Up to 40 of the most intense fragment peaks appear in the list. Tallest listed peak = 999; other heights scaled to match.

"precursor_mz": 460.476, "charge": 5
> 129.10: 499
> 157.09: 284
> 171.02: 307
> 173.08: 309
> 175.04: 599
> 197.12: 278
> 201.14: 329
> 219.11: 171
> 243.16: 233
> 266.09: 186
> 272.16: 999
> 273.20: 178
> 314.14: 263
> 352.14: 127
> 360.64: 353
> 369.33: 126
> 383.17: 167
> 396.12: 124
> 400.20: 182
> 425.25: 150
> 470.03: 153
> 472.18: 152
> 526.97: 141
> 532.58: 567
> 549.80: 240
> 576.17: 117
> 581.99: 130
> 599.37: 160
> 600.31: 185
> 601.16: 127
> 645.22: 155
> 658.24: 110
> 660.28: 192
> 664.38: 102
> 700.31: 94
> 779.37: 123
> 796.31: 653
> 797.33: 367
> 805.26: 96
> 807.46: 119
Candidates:
1. IAELLEEVKLVHKPVSLQPR, 90%
Chemical formula: C105H180N28O29
Calculated monoisotopic mass: 2297.3471 Da
Explained intensity: 40%
Observed mass: 2297.344 Da
Matched peaks:
> 129.10: 499 [unassigned]
> 157.09: 284 [a2 or y1-18]
> 171.02: 307 [unassigned]
> 173.08: 309 [unassigned]
> 175.04: 599 [y1]
> 197.12: 278 [unassigned]
> 201.14: 329 [unassigned]
> 219.11: 171 [unassigned]
> 243.16: 233 [unassigned]
> 266.09: 186 [unassigned]
> 272.16: 999 [y2]
> 273.20: 178 [unassigned]
> 314.14: 263 [b3]
> 352.14: 127 [unassigned]
> 360.64: 353 [unassigned]
> 369.33: 126 [unassigned]
> 383.17: 167 [y3-17]
> 396.12: 124 [unassigned]
> 400.20: 182 [y3]
> 425.25: 150 [y11(3+)]
> 470.03: 153 [unassigned]
> 472.18: 152 [unassigned]
> 526.97: 141 [unassigned]
> 532.58: 567 [unassigned]
> 549.80: 240 [unassigned]
> 576.17: 117 [unassigned]
> 581.99: 130 [unassigned]
> 599.37: 160 [unassigned]
> 600.31: 185 [y5]
> 601.16: 127 [unassigned]
> 645.22: 155 [unassigned]
> 658.24: 110 [unassigned]
> 660.28: 192 [unassigned]
> 664.38: 102 [unassigned]
> 700.31: 94 [unassigned]
> 779.37: 123 [y7-17]
> 796.31: 653 [y7]
> 797.33: 367 [y7+i]
> 805.26: 96 [unassigned]
> 807.46: 119 [unassigned]

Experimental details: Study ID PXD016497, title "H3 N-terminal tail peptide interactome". Sample origin: Xenopus laevis. Experimental condition: material: egg extract; extract: biotinylated H3.3 N-terminal tail peptide pull-down, streptavidin beads. The digest was prepared with trypsin. Peptides were fragmented with HCD and the spectra were recorded on Orbitrap Fusion. MS2 resolution: low (0.5 m/z tolerance).